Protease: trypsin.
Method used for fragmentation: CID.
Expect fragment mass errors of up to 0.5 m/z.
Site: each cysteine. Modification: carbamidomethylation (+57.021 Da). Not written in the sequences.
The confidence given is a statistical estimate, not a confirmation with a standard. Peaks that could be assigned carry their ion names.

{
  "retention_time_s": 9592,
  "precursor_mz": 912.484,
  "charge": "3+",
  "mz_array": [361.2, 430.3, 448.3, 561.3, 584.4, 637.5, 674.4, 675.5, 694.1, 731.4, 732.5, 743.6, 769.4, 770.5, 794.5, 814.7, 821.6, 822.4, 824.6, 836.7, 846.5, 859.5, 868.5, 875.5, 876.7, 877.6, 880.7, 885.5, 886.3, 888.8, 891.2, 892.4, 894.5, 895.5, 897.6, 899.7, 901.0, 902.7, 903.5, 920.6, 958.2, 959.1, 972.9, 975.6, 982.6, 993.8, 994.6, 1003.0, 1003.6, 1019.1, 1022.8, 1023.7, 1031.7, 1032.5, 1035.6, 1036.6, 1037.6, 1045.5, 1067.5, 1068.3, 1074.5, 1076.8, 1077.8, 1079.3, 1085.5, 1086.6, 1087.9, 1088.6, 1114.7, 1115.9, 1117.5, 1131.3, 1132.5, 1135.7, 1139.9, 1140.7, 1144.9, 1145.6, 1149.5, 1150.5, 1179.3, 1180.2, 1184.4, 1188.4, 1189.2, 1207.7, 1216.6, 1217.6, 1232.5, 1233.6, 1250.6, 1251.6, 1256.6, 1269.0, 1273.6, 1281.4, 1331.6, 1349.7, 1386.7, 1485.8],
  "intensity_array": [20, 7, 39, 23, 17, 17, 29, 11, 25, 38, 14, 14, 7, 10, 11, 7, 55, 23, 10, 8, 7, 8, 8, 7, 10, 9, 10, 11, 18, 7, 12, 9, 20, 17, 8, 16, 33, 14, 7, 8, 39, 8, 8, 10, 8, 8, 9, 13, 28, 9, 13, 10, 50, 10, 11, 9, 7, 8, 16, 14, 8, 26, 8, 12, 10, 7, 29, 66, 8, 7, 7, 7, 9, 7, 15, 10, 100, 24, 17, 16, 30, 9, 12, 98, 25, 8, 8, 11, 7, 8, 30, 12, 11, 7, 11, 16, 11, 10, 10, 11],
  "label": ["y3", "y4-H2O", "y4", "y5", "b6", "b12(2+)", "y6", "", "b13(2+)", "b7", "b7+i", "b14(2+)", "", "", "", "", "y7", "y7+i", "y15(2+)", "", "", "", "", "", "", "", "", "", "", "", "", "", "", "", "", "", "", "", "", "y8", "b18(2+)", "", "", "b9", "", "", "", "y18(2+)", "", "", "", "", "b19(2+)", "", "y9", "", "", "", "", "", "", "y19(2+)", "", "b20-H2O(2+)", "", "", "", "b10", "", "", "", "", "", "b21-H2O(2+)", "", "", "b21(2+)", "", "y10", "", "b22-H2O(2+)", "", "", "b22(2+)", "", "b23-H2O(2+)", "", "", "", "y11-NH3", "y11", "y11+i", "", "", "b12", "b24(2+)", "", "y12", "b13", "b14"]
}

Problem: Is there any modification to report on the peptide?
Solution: Modifications to report: none.

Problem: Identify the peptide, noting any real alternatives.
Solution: LQGADVFPFLQGLVTNDVFLLSGER [0.99]

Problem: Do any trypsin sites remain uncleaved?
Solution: Count: 0.